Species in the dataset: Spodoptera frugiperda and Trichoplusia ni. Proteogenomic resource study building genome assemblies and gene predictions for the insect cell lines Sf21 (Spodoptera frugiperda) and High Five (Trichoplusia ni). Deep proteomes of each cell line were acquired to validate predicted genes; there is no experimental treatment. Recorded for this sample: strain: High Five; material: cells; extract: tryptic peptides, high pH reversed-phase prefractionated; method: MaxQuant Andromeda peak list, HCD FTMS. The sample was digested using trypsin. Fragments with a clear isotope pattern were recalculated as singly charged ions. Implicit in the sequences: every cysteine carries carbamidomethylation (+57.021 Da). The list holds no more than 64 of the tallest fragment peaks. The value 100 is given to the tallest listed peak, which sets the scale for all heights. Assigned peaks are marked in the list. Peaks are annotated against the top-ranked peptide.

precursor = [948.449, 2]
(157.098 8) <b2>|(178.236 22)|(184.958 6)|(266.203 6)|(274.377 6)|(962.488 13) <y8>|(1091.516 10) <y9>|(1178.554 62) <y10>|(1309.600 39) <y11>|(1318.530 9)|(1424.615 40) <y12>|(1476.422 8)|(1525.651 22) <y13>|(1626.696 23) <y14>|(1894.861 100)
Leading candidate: GVLTTDMSESSIEELER - high, 99%
Molecular formula: C77H130N20O33S
Matched intensity: 58%
Bonds covered: 8 of 16
From protein: Uncharacterized protein LOC113497753 (LOC113497753, A0A7E5VY40)
Protein positions: 720-736
Precursor neutral mass: 1894.883 Da
Order taken from the database: G1-V2, S10-R17